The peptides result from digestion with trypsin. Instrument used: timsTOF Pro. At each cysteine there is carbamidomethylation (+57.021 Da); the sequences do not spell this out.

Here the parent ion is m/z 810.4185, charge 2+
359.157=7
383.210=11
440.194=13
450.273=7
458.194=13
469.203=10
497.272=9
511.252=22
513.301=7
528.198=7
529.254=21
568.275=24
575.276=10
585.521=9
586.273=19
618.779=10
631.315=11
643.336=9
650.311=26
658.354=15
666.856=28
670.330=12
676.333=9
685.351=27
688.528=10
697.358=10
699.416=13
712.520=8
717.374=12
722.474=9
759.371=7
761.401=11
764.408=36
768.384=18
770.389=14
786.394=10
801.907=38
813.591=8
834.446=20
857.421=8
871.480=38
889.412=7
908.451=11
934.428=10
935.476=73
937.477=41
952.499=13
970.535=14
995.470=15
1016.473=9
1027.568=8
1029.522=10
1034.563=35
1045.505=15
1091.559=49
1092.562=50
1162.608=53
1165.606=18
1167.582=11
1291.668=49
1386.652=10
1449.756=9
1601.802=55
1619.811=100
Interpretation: VAGTEAGVTALQM[+15.9949]DIK
Probability: 0.99
Chemical formula: C68H118N18O25S; Monoisotopic mass: 1618.8236 Da; Precursor error: -0.7 ppm; Bond coverage: 8 of 15
Peak labels:
y5: 650.311
y7: 834.446
y8: 935.476
y9: 1034.563
y10: 1091.559
y11: 1162.608
y12: 1291.668
b6: 529.254
b7: 586.273
b8: 685.351
b9: 786.394
b10: 857.421
b11: 970.535
y8-CH4SO: 871.480
y10-CH4SO: 1027.568
b6-H2O: 511.252
b7-H2O: 568.275
b9-H2O: 768.384
b11-H2O: 952.499
p-NH3^2: 801.907
p: 1619.811
y10 iso1: 1092.562